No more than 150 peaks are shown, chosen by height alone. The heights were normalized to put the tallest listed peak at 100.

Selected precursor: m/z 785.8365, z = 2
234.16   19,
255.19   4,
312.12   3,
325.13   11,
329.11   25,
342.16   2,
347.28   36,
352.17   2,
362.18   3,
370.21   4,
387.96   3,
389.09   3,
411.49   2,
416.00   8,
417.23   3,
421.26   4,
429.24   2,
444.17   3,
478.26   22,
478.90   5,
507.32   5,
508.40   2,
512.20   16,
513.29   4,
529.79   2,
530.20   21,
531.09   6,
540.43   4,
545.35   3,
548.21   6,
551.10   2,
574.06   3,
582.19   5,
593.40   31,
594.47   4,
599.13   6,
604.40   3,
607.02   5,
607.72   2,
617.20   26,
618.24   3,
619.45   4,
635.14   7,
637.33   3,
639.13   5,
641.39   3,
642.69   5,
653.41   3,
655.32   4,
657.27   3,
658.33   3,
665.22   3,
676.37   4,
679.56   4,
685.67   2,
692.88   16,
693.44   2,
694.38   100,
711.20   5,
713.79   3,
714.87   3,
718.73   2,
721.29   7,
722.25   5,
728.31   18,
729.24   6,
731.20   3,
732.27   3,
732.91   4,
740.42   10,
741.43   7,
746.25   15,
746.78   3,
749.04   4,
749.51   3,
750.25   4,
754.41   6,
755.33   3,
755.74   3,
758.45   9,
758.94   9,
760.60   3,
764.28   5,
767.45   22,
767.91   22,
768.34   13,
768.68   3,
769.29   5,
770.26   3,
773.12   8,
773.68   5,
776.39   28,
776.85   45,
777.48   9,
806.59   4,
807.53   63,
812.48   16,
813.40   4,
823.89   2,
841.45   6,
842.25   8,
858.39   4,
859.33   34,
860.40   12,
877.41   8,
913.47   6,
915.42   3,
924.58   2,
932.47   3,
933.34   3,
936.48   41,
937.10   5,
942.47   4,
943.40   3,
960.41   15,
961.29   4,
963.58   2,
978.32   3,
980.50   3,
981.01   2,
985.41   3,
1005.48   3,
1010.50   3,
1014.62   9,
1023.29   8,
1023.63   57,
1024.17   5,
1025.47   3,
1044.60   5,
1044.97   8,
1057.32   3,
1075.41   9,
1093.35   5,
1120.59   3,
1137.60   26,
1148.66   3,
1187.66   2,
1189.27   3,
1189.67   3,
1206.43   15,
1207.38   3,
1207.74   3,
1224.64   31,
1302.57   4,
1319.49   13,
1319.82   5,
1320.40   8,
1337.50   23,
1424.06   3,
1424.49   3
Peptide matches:
1. EGC[Carbamidomethyl]SNSEITDMISK (prob. 0.99)
Molecular formula: C61H103N17O27S2
Calculated mass: 1569.6651 Da
Precursor error: -4.2 ppm
Intensity explained: 54%
Protein's organism: Prymnesium parvum
Observed mass: 1569.658 Da
Residues whose order the peaks leave open: E1-G2, S13-K14
Annotation:
y2: 234.16
b3-H2O: 329.11
y3: 347.28
y4: 478.26
b5-H2O: 530.20
b5-H2O 13C: 531.09
b5: 548.21
y5: 593.40
y5 13C: 594.47
b6-H2O: 617.20
y6-H2O: 676.37
y12++: 692.88
y6: 694.38
b7-H2O: 746.25
b7: 764.28
precursor-H2O++: 776.85
y7: 807.53
b8-H2O: 859.33
b8: 877.41
y8: 936.48
b9-H2O: 960.41
b9-H2O 13C: 961.29
y9: 1023.63
b10-H2O: 1075.41
y10-NH3: 1120.59
y10: 1137.60
b11-H2O: 1206.43
b11-H2O 13C: 1207.38
y11: 1224.64
b12-H2O: 1319.49
b12: 1337.50

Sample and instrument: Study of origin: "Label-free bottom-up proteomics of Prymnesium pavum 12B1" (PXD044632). The sample was obtained from Prymnesium parvum. Recorded for this sample: strain: 12B1; material: lyophilized cell pellet; extract: tryptic peptides (urea/SDS lysate). Enzyme used for proteolysis: trypsin. Acquired on Orbitrap Fusion with CID. Fragments were measured at unit resolution, so match them within 0.5 m/z.